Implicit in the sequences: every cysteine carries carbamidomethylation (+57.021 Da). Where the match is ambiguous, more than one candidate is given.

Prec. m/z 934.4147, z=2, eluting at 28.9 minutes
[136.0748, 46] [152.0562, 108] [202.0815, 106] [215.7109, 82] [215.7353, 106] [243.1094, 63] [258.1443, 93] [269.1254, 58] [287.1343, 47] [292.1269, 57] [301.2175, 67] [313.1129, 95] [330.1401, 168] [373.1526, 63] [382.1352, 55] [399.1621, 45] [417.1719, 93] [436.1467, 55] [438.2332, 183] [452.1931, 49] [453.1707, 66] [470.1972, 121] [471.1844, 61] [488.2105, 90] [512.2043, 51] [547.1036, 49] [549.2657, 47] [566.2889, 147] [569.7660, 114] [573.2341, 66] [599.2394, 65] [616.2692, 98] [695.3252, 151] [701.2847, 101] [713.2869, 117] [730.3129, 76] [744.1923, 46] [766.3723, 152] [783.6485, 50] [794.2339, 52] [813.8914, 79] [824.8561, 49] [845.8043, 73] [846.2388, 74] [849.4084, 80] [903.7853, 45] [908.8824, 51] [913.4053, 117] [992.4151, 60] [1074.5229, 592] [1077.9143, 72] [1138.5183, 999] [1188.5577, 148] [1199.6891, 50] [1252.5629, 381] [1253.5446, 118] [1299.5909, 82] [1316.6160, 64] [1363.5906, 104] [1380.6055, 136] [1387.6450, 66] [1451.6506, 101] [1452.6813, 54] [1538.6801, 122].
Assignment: SNQSAQNPQM[Oxidation]AEQYQK, almost certain
Modifications: oxidation on M10
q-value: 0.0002
Taxon: Segatella baroniae
Identified fragments: {"imm(Y)": 136.0748, "b2": 202.0815, "internal-NQ": 243.1094, "y2-NH3": 258.1443, "internal-QSA-H2O": 269.1254, "internal-QSA": 287.1343, "internal-QY": 292.1269, "b3-NH3": 313.1129, "b3": 330.1401, "internal-PQM[Oxidation]": 373.1526, "b4-H2O": 399.1621, "b4": 417.1719, "y3": 438.2332, "b5-H2O": 470.1972, "b5-NH3": 471.1844, "b5": 488.2105, "y4-NH3": 549.2657, "y4": 566.2889, "y9++": 569.7660, "internal-PQM[Oxidation]AE": 573.2341, "b6-NH3": 599.2394, "b6": 616.2692, "y5": 695.3252, "b7-NH3": 713.2869, "b7": 730.3129, "y6": 766.3723, "y7-CH4SO": 849.4084, "y7": 913.4053, "y9-CH4SO": 1074.5229, "y9": 1138.5183, "y10-CH4SO": 1188.5577, "y10": 1252.5629, "y11-CH4SO": 1316.6160, "y11-NH3": 1363.5906, "y11": 1380.6055, "y12": 1451.6506, "y13": 1538.6801}

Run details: Species of origin: Segatella baroniae B14. Prevotella bryantii B14 was grown anaerobically with or without monensin (ethanol vehicle control) and sampled over 72 h for label-free proteomics. The design compares monensin-treated and control cultures across time points, with triplicate cultures. Conditions of this sample: strain: B14; material: cells; medium: M2-B. Digestion: trypsin. For these measurements the instrument was Q Exactive HF and fragmentation was done by HCD.